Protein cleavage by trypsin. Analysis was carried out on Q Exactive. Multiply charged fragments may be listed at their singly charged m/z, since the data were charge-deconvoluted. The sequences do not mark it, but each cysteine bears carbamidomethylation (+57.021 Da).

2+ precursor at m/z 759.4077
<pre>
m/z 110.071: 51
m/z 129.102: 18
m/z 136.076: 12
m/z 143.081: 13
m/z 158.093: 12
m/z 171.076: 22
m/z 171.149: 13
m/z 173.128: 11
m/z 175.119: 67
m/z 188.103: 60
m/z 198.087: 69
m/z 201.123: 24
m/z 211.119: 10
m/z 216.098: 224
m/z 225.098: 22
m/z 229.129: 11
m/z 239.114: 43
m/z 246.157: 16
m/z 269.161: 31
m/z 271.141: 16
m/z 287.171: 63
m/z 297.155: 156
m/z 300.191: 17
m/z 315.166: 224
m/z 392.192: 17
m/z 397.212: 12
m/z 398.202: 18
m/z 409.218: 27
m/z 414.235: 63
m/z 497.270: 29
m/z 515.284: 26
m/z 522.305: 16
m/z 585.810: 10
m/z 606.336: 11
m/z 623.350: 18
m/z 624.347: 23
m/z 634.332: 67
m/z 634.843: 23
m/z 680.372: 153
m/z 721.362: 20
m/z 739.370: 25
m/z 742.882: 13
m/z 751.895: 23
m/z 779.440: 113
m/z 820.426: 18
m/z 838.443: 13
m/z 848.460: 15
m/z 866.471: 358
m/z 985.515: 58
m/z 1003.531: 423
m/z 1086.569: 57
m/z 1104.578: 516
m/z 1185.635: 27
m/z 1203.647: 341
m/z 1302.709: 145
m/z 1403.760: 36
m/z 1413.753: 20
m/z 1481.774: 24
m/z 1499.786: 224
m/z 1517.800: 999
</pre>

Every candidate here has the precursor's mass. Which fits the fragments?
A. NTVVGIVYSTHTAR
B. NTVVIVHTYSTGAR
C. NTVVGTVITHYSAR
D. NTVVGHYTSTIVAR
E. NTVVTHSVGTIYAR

Answer: E

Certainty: confident, 99%
Explained peaks: 110.071 is immonium H, 136.076 is immonium Y, 158.093 is y1-NH3+, 173.128 is int. TV-CO, 175.119 is y1+, 188.103 is a2+, 198.087 is b2-H2O+, 201.123 is int. TV, 211.119 is int. TH-CO, 216.098 is b2+, 225.098 is int. HS, 229.129 is y2-NH3+, 239.114 is int. TH, 246.157 is y2+, 287.171 is a3+, 297.155 is b3-H2O+, 300.191 is int. TVV, 315.166 is b3+, 392.192 is y3-NH3+, 397.212 is b4-NH3+, 409.218 is y3+, 414.235 is b4+, 497.270 is b5-H2O+, 515.284 is b5+, 522.305 is y4+, 623.350 is y5+, 634.332 is b6-H2O+, 680.372 is y6+, 721.362 is b7-H2O+, 739.370 is b7+, 779.440 is y7+, 820.426 is b8-H2O+, 838.443 is b8+, 848.460 is y8-H2O+, 866.471 is y8+, 985.515 is y9-H2O+, 1003.531 is y9+, 1086.569 is y10-H2O+, 1104.578 is y10+, 1185.635 is y11-H2O+, 1203.647 is y11+, 1302.709 is y12+, 1403.760 is y13+, 1517.800 is prec+